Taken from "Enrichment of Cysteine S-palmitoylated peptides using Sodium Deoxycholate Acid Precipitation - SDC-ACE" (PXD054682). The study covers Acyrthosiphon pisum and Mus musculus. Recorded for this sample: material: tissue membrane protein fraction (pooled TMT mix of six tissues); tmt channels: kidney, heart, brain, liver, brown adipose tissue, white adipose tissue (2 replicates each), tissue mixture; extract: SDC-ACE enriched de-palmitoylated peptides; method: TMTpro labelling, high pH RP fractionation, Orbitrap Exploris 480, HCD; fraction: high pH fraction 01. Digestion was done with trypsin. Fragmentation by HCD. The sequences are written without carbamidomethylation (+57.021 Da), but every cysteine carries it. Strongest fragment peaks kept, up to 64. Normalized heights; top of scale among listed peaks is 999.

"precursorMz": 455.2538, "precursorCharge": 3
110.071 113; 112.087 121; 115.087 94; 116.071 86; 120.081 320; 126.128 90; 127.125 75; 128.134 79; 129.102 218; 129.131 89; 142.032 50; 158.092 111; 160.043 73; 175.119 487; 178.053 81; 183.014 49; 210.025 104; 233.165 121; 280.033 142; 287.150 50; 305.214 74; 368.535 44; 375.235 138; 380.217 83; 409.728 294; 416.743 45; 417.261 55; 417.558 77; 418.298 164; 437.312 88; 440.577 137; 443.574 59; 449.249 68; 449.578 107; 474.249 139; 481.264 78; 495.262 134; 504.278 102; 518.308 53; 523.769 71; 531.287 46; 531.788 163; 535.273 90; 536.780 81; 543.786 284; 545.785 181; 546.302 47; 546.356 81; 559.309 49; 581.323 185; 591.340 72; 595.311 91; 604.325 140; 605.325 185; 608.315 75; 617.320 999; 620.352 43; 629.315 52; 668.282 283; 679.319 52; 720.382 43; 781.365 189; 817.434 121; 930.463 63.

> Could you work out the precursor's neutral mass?
1362.740 Da, where the mass equals 3 times (m/z − 1.00728).

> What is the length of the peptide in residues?
It has 11 residues.

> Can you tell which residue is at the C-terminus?
Arginine [R].

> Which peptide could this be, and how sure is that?
LFREGRTETVR, 0.99

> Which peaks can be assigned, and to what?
{"617.320": "y(10)-NH3++", "175.119": "y(1)+", "120.081": "immonium F", "409.728": "y(7)++", "543.786": "y(9)-NH3++", "605.325": "y(5)+", "545.785": "b(9)++", "474.249": "y(8)++", "375.235": "y(3)+", "495.262": "b(8)++", "233.165": "a(2)+", "112.087": "immonium R-NH3", "158.092": "y(1)-NH3+", "449.578": "precursor-NH3+++", "504.278": "y(4)+", "380.217": "b(6)++", "536.780": "b(9)-H2O++", "417.558": "y(10)+++", "449.249": "precursor-H2O+++", "930.463": "y(8)-NH3+", "417.261": "b(3)+", "518.308": "a(4)+", "546.302": "b(4)+", "368.535": "y(9)+++"}